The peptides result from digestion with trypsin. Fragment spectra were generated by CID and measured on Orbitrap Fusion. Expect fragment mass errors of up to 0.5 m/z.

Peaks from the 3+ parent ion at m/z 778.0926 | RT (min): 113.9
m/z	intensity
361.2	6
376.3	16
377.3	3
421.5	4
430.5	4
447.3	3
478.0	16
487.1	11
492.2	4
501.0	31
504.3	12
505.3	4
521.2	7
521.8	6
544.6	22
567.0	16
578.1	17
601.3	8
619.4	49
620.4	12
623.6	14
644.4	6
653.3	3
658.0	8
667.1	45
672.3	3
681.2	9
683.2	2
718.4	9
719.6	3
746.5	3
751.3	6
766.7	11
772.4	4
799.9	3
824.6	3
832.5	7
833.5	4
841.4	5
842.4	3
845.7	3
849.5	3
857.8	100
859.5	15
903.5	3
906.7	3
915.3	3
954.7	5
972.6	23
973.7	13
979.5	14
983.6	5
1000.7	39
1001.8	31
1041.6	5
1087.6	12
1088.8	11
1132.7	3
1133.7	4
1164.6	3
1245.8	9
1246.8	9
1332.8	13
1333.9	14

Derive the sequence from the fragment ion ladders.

The neutral mass of the precursor (m/z 778.0926, 3+) is 2331.256 Da.

y series, reading in from the C-terminus, initial value water plus a proton (19.018):
y1 376.3: +357.3 = K(+229.16)
y2 447.3: +71.0 = A
y3 504.3: +57.0 = G
y4 619.4: +115.1 = D
y5 718.4: +99.0 = V
y6 832.5: +114.1 = N
y7 903.5: +71.0 = A
y8 1000.7: +97.2 = P
y9 1087.6: +86.9 = S
What remains between the final y ion and the whole peptide (MH+)? 1244.7 = unidentified residues

b ions, from the N-terminus, starting at a proton (1.007):
b(n) 644.4: +643.4 = a gap, perhaps G + K(+229.16), after taking off the terminal +229.16
b(n) 859.5: +215.1 = a gap, perhaps N + T, or Q + S
b(n) 972.6: +113.1 = L/I
b(n) 1132.7: +160.1 = C(+57.02)
b(n) 1245.8: +113.1 = L/I
b(n) 1332.8: +87.0 = S

From these steps alone: <gap 643.4><gap 215.1>LC(cam)LSPANVDGAK(tmt). Leu and Ile weigh the same, so both are written L.

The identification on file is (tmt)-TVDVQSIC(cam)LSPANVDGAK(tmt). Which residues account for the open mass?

(tmt)-TVDV weighs 643.374, for the gap of 643.4.
QS weighs 215.091, for the gap of 215.1.
Calculated mass 2331.251 Da; observed 2331.256 Da.

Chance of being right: 0.99
Peak identities:
  376.3 y1
  377.3 y1 isotope
  447.3 y2
  501.0 y8++
  504.3 y3
  505.3 y3 isotope
  544.6 y9++
  567.0 b8++
  601.3 y10++ or y4-H2O
  619.4 y4
  620.4 y4 isotope
  623.6 b9++
  644.4 b4
  658.0 b10-H2O++
  667.1 b10++
  681.2 y11++
  718.4 y5
  719.6 y5 isotope
  832.5 y6
  833.5 y6 isotope
  841.4 b6-H2O
  842.4 b6-H2O isotope
  857.8 b14++
  859.5 b6
  903.5 y7
  954.7 b7-H2O
  972.6 b7
  973.7 b7 isotope
  979.5 b17++
  983.6 y8-NH3
  1000.7 y8
  1087.6 y9
  1132.7 b8
  1245.8 b9
  1246.8 b9 isotope
  1332.8 b10